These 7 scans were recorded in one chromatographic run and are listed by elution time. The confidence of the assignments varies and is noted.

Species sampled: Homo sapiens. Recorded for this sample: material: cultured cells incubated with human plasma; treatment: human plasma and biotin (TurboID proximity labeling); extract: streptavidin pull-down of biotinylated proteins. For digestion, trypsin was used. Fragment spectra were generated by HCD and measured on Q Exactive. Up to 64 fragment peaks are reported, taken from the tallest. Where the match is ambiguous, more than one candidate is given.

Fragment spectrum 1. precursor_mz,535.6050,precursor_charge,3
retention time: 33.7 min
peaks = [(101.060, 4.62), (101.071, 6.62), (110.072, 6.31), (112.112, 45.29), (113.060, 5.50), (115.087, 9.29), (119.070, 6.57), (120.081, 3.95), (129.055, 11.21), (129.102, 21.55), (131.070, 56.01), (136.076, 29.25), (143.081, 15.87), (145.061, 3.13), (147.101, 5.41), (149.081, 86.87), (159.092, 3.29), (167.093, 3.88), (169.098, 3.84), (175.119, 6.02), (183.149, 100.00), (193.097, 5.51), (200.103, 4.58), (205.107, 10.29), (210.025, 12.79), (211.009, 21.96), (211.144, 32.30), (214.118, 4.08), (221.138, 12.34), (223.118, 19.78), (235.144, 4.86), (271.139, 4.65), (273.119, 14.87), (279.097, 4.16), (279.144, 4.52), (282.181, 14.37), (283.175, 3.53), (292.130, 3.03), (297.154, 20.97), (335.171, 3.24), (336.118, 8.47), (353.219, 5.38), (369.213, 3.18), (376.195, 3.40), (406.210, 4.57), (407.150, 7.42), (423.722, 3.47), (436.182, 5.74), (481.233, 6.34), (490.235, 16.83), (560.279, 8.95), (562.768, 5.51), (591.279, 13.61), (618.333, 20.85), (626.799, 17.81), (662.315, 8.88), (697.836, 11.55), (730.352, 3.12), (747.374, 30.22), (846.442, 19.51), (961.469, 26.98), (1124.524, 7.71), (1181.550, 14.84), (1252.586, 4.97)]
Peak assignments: 175.12 = y1+ | 376.20 = y3+ | 490.24 = y4+ | 618.33 = y5+ | 747.37 = y6+ | 846.44 = y7+ | 423.72 = y7++ | 961.47 = y8+ | 481.23 = y8++ | 1124.52 = y9+ | 562.77 = y9++ | 1181.55 = y10+ | 591.28 = y10++ | 1252.59 = y11+ | 626.80 = y11++ | 662.32 = y12++ | 697.84 = y13++ | 211.14 = b2+ | 282.18 = b3+ | 353.22 = b4+ | 730.35 = y6-NH3+ | 183.15 = a2+ | 115.09 = internal-AA-CO | 143.08 = internal-AA | 200.10 = internal-AAG | 214.12 = internal-AAA | 271.14 = internal-AAAG | 279.10 = internal-YD | 292.13 = internal-AGY | 336.12 = internal-GYD | 136.08 = imm(Y)
Potential peptides:
  (+26.02)-ALAAAGYDVEKNNSR: 0.80

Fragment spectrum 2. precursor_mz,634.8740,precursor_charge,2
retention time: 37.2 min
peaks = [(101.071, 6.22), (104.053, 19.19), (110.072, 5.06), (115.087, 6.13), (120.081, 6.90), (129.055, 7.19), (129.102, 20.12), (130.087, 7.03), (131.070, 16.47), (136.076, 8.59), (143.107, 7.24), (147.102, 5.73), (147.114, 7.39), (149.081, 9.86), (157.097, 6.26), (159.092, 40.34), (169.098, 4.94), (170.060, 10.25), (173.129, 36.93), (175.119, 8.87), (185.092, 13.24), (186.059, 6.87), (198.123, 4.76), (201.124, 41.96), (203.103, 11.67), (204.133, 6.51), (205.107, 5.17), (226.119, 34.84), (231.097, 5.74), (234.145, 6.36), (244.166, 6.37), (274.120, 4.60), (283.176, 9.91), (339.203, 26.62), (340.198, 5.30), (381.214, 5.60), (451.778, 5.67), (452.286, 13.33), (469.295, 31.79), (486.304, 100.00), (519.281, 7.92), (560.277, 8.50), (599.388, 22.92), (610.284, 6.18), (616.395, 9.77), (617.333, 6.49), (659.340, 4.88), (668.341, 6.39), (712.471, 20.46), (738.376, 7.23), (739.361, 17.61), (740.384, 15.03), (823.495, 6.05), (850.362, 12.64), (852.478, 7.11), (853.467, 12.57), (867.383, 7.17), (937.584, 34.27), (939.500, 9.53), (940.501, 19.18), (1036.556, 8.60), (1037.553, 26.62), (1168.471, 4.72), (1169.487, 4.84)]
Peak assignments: 147.11 = y1+ | 486.30 = y4+ | 599.39 = y5+ | 712.47 = y6+ | 937.58 = y8+ | 469.30 = y8++ | 201.12 = b2+ | 129.10 = y1-H2O+ | 130.09 = y1-NH3+ | 173.13 = a2+ | 339.20 = internal-PQI | 340.20 = internal-PGK(+57.02) | 452.29 = internal-PQII | 101.07 = imm(Q) | 104.05 = imm(M)
Potential peptides:
  SLMPQIIPGK(+57.02)K: 0.70

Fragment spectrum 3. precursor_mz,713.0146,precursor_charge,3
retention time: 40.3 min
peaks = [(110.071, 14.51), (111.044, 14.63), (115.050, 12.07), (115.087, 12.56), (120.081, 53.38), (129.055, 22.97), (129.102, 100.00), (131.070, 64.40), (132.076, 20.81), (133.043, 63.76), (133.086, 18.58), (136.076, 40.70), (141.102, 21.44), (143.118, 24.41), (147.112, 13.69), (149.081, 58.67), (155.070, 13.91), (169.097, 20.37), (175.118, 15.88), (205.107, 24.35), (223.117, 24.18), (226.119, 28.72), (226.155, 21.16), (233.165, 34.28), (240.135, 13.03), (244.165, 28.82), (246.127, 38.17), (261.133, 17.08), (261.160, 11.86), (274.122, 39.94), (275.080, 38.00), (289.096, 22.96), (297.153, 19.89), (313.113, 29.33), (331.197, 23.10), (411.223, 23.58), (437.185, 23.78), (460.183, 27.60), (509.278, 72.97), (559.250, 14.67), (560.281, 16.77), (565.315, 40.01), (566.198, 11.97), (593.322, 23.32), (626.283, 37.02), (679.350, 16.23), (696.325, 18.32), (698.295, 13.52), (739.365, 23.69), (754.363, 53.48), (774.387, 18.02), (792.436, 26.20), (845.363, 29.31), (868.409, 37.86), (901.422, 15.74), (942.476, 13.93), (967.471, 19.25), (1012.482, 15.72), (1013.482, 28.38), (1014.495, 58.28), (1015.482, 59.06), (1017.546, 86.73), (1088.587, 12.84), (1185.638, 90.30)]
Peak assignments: 147.11 = y1+ | 244.17 = y2+ | 331.20 = y3+ | 565.32 = y5+ | 679.35 = y6+ | 792.44 = y7+ | 1017.55 = y9+ | 509.28 = y9++ | 1088.59 = y10+ | 1185.64 = y11+ | 593.32 = y11++ | 115.05 = b2+ | 275.08 = b3+ | 566.20 = b5+ | 129.10 = y1-H2O+ | 226.16 = y2-H2O+ | 226.12 = y4-NH3++ | 297.15 = internal-APQ | 437.19 = internal-YLC(+57.02) | 110.07 = imm(H) | 133.04 = imm(C(cam)) | 136.08 = imm(Y)
Potential peptides:
  GGC(+57.02)QYLC(+57.02)LPAPQINPHSPK: 0.99

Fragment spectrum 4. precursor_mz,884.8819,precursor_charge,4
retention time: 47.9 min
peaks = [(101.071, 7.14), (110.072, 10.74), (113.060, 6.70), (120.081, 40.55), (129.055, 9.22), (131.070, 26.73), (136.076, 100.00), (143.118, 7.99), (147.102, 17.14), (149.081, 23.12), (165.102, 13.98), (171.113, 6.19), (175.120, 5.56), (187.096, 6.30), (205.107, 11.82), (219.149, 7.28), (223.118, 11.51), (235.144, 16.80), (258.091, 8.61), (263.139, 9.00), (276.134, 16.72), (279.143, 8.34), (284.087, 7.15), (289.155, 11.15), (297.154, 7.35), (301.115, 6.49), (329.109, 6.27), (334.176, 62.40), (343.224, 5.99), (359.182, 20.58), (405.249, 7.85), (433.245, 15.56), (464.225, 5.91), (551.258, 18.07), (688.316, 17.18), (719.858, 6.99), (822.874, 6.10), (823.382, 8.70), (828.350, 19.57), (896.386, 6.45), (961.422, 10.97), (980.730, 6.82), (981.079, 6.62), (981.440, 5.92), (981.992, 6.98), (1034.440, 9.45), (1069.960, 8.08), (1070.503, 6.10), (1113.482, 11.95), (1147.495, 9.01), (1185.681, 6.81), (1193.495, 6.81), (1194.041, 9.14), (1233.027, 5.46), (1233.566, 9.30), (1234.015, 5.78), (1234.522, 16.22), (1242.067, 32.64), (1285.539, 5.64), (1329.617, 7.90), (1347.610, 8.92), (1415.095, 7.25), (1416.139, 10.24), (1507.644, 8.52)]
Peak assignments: 175.12 = y1+ | 464.23 = y3+ | 551.26 = y4+ | 276.13 = y4++ | 688.32 = y5+ | 961.42 = y7+ | 1147.50 = y9+ | 1234.52 = y10+ | 1347.61 = y11+ | 1507.64 = y12+ | 896.39 = y14++ | 1034.44 = y16++ | 1069.96 = y17++ | 1113.48 = y18++ | 1193.50 = y19++ | 828.35 = y20+++ | 1285.54 = y21++ | 171.11 = b2+ | 334.18 = b3+ | 433.25 = b4+ | 359.18 = y2-H2O+ | 1329.62 = y11-H2O+ | 1233.03 = y20-H2O++ | 143.12 = a2+ | 405.25 = a4+ | 235.14 = internal-YV-CO | 258.09 = internal-PC(+57.02) | 263.14 = internal-YV | 301.12 = internal-QGD | 101.07 = imm(Q) | 110.07 = imm(H) | 120.08 = imm(F) | 136.08 = imm(Y)
Potential peptides:
  GLYVFQGDSSPC(+57.02)SAFEFHC(+57.02)LSGEC(+57.02)IHSSW(+15.99)R: 0.75

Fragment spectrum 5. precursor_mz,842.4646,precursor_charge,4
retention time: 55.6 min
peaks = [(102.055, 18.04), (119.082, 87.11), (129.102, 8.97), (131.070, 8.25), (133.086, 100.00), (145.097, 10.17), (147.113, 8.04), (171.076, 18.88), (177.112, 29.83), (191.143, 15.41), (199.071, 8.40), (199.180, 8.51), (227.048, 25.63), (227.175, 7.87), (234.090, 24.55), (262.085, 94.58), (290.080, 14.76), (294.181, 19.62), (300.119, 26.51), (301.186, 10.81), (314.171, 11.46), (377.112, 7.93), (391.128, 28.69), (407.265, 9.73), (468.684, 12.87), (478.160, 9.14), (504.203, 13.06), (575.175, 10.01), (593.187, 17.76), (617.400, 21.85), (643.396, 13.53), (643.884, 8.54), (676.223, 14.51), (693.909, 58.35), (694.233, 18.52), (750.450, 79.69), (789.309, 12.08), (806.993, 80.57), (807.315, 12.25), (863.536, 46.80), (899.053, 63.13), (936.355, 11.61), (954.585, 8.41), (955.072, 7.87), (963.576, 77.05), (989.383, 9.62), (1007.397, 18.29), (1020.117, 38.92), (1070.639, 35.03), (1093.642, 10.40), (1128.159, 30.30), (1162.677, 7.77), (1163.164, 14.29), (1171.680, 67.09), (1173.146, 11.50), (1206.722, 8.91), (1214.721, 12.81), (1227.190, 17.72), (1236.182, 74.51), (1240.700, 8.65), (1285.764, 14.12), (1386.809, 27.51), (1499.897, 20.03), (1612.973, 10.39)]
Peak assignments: none
Potential peptides: no confident match

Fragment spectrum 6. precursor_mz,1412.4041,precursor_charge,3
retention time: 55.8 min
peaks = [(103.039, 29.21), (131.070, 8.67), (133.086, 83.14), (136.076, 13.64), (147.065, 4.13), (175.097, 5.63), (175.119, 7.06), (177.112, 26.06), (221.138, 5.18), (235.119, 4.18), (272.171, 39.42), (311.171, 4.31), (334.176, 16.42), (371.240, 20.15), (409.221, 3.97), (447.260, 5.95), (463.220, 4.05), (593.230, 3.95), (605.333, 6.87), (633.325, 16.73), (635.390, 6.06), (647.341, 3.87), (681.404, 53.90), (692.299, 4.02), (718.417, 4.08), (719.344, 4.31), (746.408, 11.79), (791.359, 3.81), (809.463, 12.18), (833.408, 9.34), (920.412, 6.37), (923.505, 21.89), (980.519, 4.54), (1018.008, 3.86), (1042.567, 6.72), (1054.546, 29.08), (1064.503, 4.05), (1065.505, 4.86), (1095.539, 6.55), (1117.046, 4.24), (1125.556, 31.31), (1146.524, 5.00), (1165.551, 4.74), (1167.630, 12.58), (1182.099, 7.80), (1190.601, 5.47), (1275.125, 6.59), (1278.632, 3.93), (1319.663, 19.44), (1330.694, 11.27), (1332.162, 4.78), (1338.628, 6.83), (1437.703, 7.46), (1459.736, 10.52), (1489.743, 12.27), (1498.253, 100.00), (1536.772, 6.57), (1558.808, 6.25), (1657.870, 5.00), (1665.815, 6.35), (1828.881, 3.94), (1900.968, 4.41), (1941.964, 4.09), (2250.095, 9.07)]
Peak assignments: 175.12 = y1+ | 272.17 = y2+ | 371.24 = y3+ | 681.40 = y6+ | 809.46 = y7+ | 923.51 = y8+ | 1054.55 = y9+ | 1167.63 = y10+ | 1330.69 = y11+ | 1459.74 = y12+ | 1558.81 = y13+ | 1657.87 = y14+ | 1900.97 = y16+ | 2250.10 = y19+ | 1125.56 = y19++ | 1182.10 = y20++ | 1275.13 = y22++ | 1498.25 = y26++ | 1117.05 = y19-NH3++ | 1489.74 = y26-NH3++ | 235.12 = internal-PH | 311.17 = internal-PNV | 334.18 = internal-AVY | 447.26 = internal-AVYL | 463.22 = internal-YLGE | 593.23 = internal-PHDQD | 692.30 = internal-PHDQDV | 136.08 = imm(Y)
Potential peptides:
  ILETTTFFQRAVYLGELPHDQDVVEYIMNQPNVVPR via the M+3 peak: 0.85

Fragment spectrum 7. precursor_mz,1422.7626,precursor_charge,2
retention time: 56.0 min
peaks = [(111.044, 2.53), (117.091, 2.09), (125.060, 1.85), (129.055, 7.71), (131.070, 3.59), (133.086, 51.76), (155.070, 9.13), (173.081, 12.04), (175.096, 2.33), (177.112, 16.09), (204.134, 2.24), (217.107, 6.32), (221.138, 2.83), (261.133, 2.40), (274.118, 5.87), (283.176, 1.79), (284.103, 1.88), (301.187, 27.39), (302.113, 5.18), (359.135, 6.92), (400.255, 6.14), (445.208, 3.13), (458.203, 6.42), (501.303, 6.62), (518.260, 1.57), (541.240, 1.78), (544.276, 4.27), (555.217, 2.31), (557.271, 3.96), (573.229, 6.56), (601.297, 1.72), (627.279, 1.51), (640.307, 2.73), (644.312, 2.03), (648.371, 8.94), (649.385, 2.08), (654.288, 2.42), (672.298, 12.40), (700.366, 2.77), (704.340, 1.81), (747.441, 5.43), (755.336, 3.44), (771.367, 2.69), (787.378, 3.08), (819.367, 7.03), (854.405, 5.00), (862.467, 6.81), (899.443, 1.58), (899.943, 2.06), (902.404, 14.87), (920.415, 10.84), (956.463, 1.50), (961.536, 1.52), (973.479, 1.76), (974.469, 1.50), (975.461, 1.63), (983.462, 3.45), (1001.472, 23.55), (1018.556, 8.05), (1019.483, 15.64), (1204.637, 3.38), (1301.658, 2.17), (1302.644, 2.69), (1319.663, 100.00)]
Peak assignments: 302.11 = b2+ | 359.14 = b3+ | 458.20 = b4+ | 573.23 = b5+ | 672.30 = b6+ | 819.37 = b7+ | 920.42 = b8+ | 1019.48 = b9+ | 1301.66 = b12+ | 974.47 = b18++ | 284.10 = b2-H2O+ | 555.22 = b5-H2O+ | 654.29 = b6-H2O+ | 902.40 = b8-H2O+ | 1001.47 = b9-H2O+ | 274.12 = a2+ | 283.18 = internal-PGK
Potential peptides:
  DWGVDVFTVPGKGYSLPEPIQLLNAK via the M+1 peak: 0.85